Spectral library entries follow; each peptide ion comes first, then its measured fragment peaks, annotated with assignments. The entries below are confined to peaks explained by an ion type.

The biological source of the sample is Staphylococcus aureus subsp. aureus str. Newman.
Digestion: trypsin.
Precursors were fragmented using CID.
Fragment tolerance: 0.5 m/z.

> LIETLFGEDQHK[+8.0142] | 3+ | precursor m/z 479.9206
199.10/9 <a2>
227.13/5 <b2>
541.85/6 <y9 2+>
597.15/18 <y10-H2O 2+>
606.29/100 <y10 2+>
662.93/11 <y11 2+>
Probability correct: 99%

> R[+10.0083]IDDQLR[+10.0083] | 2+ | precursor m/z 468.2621
185.14/12 <y1>
298.22/3 <y2>
377.32/4 <b3-H2O>
395.30/30 <b3>
396.37/2 <b3 M+1>
408.33/9 <y3-H2O>
426.35/78 <y3>
427.43/4 <y3 M+1>
459.29/100 <prec-H2O 2+>
492.34/8 <b4-H2O>
510.34/84 <b4>
511.31/6 <b4 M+1>
541.41/35 <y4>
542.46/4 <y4 M+1>
638.38/17 <b5>
656.49/10 <y5>
723.51/8 <a6>
733.50/3 <b6-H2O>
751.48/21 <b6>
752.58/3 <b6 M+1>
769.50/14 <y6>
770.55/2 <y6 M+1>
Probability correct: 99%